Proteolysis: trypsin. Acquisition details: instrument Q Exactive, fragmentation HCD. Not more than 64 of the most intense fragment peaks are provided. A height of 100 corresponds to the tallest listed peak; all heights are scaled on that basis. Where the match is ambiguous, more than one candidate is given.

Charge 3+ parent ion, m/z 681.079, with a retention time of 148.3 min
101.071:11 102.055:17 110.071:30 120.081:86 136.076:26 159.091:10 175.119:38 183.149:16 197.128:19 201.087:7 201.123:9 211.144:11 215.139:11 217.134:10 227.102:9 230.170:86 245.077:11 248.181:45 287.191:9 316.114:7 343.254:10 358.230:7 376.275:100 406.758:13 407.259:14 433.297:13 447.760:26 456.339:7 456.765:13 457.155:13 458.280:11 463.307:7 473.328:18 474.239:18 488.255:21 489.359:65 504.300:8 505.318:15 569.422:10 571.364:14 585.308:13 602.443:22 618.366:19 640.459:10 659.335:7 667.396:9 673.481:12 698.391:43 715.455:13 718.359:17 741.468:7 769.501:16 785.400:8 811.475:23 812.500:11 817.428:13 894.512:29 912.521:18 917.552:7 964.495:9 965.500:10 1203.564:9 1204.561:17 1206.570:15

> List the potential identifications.
[TMT6plex]-EEPILTLVDEAIIK[TMT6plex]
Estimated probability: 99%

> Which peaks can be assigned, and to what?
102.055: E immonium
230.170: whole tag
316.114: int(DEA)
376.275: y1
488.255: b2
489.359: y2
585.308: b3
602.443: y3
673.481: y4
698.391: b4
811.475: b5
894.512: b6-18
912.521: b6
917.552: y6

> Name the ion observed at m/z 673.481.
At m/z 673.481 the ion is y4, which denotes the last 4 residues (AIIK), charge 1+.

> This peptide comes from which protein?
Protein kinase C epsilon type (Prkce, P16054), residues 705 to 718.

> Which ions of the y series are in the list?
y1, y2, y3, y4 and y6.